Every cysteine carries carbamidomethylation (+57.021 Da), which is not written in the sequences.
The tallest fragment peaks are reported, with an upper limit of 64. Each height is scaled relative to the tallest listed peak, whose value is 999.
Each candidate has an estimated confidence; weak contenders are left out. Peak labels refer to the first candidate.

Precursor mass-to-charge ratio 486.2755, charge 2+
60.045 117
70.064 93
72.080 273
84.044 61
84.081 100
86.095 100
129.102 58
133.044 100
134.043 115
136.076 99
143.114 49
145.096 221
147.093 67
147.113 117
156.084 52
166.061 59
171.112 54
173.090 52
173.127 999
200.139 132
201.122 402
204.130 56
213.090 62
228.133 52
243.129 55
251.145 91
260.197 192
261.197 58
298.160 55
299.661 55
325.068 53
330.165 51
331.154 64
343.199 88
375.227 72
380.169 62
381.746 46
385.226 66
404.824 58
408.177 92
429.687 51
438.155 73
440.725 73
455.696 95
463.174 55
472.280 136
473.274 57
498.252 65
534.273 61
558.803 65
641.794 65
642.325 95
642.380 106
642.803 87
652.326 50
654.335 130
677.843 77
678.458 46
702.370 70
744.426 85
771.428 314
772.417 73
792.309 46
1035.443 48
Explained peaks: y1 at 147.113; y2 at 260.197; y3 at 375.227; y4 at 472.280; y6 at 642.380; y7 at 771.428; b2 at 201.122; b3 at 330.165; y1-H2O at 129.102; y4-NH3++ at 228.133; a1 at 60.045; a2 at 173.127; internal AV at 171.112; imm. P at 70.064; imm. V at 72.080; imm. E-H2O at 84.044; imm. K-NH3 at 84.081; imm. L/I at 86.095
Suggested sequence: SIEAVPDLK
Chance of being right: 0.99
Could also be: none
Mods: none
Elemental formula: C43H74N10O15
Share of listed intensity explained: 49%
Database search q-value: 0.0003
Measured neutral mass: 970.536 Da
Order not fixed by the main ion series: S1-I2, A4-V5

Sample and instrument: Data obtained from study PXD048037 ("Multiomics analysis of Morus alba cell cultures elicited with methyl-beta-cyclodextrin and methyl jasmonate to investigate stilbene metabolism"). This one is from Morus alba. Experimental condition: material: suspension culture cells; extract: total protein, phenol extraction, tryptic digest. Digestion was done with trypsin. The spectra come from 6550 iFunnel Q-TOF LC/MS, and fragmentation was by CID.